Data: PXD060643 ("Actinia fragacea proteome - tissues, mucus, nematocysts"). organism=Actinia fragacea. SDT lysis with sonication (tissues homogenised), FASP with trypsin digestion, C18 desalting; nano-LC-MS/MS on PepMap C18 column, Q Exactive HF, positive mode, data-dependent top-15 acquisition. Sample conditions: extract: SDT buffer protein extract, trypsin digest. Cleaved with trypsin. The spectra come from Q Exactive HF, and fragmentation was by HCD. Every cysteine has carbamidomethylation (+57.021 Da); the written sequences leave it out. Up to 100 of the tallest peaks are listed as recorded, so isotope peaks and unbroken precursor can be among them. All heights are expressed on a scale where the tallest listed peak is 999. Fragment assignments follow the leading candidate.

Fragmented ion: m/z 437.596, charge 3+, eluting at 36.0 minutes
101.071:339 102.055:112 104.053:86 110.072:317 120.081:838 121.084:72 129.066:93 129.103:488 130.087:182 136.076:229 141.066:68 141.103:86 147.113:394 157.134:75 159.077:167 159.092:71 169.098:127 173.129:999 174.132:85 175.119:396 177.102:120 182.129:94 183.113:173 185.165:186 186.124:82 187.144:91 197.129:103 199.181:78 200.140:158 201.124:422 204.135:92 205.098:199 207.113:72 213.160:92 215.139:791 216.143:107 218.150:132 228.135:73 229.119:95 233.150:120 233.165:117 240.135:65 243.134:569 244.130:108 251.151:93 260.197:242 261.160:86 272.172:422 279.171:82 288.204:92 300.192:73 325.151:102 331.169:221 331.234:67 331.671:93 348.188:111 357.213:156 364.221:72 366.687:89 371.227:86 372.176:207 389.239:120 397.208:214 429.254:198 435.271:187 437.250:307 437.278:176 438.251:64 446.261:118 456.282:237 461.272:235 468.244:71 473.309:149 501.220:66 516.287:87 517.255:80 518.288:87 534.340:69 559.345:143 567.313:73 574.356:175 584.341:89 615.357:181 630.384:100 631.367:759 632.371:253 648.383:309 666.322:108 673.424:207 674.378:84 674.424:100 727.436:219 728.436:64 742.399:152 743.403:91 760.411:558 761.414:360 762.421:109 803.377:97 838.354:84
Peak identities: 147.113 = y1; 218.150 = y2; 331.234 = y3; 446.261 = y4; 559.345 = y5; 630.384 = y6; 727.436 = y7; 364.221 = y7++; 244.130 = b2; 357.213 = b3; 456.282 = b4; 584.341 = b5; 129.103 = y1-H2O; 130.087 = y1-NH3; 200.140 = y2-H2O; 201.124 = y2-NH3; 567.313 = b5-NH3; 101.071 = Q immonium; 728.436 = y7 M+1
Possible identities:
- KDLVQPAIDIAK [0.90]
Modifications: none
Elemental formula: C59H103N15O18
Monoisotopic mass: 1309.7606 Da
Bonds covered: 10 of 11
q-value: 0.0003
From protein: Glutathione hydrolase 1 proenzyme-like (LOC116294740, A0A6P8I069)
Position in protein: 170-181
Cleavage: one end was not made by the enzyme
Order taken from the database: K1-D2